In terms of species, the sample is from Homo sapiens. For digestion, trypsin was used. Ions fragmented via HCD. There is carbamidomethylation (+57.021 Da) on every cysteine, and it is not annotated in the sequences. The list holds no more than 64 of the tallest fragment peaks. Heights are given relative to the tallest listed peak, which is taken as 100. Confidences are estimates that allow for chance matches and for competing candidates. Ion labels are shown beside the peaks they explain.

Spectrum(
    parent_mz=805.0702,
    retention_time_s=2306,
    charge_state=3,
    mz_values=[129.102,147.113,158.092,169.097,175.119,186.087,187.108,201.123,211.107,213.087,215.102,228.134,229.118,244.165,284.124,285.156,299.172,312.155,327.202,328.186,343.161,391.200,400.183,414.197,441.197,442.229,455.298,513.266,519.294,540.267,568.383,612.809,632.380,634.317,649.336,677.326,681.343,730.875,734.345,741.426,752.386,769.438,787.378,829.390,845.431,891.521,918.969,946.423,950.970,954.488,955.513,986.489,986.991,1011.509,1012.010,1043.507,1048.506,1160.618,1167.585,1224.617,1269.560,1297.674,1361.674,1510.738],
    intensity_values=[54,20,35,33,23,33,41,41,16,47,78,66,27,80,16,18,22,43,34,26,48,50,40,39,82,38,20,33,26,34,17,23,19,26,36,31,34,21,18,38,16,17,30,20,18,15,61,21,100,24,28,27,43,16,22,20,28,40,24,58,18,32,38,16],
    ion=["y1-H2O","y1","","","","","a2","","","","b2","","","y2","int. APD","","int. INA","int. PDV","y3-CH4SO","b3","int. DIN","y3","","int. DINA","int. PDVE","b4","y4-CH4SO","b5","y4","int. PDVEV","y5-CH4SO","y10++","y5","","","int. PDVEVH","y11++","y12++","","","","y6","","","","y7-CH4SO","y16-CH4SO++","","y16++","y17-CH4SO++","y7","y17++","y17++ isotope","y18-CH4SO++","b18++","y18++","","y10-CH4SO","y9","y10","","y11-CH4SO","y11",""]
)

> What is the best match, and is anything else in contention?
VDINAPDVEVHGPDWHLKM(+15.99)PK
Conf.: confident, 99%
Alternatives: none

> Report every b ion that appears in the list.
b2, b3, b4, b5 and b18.

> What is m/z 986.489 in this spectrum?
m/z 986.489: y17++, the last 17 residues (APDVEVHGPDWHLKMPK), charge 2+.

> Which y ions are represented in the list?
y1, y2, y3, y4, y5, y6, y7, y9, y10, y11, y12, y16, y17 and y18.